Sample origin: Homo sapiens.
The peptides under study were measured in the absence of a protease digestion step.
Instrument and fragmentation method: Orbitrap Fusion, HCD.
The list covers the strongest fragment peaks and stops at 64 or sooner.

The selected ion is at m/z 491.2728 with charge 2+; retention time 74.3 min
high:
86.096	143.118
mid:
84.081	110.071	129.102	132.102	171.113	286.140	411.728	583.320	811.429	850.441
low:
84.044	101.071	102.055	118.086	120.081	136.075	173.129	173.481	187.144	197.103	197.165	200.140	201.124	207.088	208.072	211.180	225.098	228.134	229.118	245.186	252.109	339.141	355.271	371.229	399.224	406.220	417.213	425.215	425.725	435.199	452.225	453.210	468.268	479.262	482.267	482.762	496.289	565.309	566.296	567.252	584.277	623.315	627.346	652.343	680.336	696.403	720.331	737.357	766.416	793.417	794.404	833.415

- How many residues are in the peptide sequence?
  9 residues in total.

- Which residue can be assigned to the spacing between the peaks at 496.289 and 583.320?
  For a gap of 87.031, the match is serine (S), with residue mass 87.032.

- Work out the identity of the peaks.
  132.102 [y_1+], 245.186 [y_2+], 496.289 [y_4+], 583.320 [y_5+], 696.403 [y_6+], 811.429 [y_7+], 406.220 [y_7++], 171.113 [b_2+], 286.140 [b_3+], 399.224 [b_4+], 623.315 [b_6+], 737.357 [b_7+], 850.441 [b_8+], 425.725 [b_8++], 479.262 [y_4-NH3+], 565.309 [y_5-H2O+], 566.296 [y_5-NH3+], 793.417 [y_7-H2O+], 794.404 [y_7-NH3+], 720.331 [b_7-NH3+], 833.415 [b_8-NH3+], 417.213 [b_8-NH3++], 143.118 [a_2+], 371.229 [a_4+], 482.267 [precursor-H2O++], 482.762 [precursor-NH3++], 173.129 [int(LS-CO)], 197.103 [int(SH-CO)], 200.140 [int(NL-CO)], 201.124 [int(LS)], 207.088 [int(SH-H2O)], 225.098 [int(SH)], 228.134 [int(NL)], 229.118 [int(LD)], 252.109 [int(HN)], 339.141 [int(SHN)], 452.225 [int(LSHN)], 453.210 [int(DLSH)], 86.096 [imm. L/I], 110.071 [imm. H]

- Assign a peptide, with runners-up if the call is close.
  GLDLSHNLL
Confidence: 0.99

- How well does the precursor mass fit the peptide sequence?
  A theoretical m/z of 491.2718 puts the error at +2.0 ppm.

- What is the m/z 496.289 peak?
  m/z 496.289 is identified as y_4+, representing the last 4 residues (HNLL), charge 1+.

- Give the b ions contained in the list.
  b2, b3, b4, b6, b7 and b8.

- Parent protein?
  Tsukushi (TSKU, Q8WUA8), residues 88 to 96.